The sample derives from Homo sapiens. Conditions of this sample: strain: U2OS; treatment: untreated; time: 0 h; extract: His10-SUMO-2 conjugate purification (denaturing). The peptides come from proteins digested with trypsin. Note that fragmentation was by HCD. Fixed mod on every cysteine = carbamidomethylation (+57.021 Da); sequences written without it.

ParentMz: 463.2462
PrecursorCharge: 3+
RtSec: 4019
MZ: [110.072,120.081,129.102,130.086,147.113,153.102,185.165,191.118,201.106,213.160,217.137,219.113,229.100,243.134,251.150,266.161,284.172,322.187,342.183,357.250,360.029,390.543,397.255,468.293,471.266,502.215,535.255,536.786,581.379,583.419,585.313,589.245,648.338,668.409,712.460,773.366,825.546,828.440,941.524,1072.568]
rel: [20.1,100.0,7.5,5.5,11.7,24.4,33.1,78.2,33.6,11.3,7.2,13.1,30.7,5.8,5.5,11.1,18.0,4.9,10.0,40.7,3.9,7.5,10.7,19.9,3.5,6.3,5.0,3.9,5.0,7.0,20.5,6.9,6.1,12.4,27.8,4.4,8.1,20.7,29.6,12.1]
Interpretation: AFPMLCSLALHK (prob. 0.99)
Mods: only the fixed ones; Theoretical neutral mass: 1386.7152 Da; Mass error: +1.1 ppm; Protein's organism: Homo sapiens; Precursor neutral mass: 1386.717 Da
What each peak is:
110.072: immonium H
120.081: immonium F
129.102: y1-H2O
130.086: y1-NH3
147.113: y1
191.118: a2
201.106: int(PM-CO)
219.113: b2
229.100: int(PM)
251.150: int(LH)
266.161: y2-H2O
284.172: y2
322.187: int(ALH)
342.183: int(PML)
390.543: y10+++
397.255: y3
468.293: y4
471.266: y8++
502.215: int(PMLC)
536.786: y9++
581.379: y5
585.313: y10++
589.245: int(PMLCS)
668.409: y6
828.440: y7
941.524: y8
1072.568: y9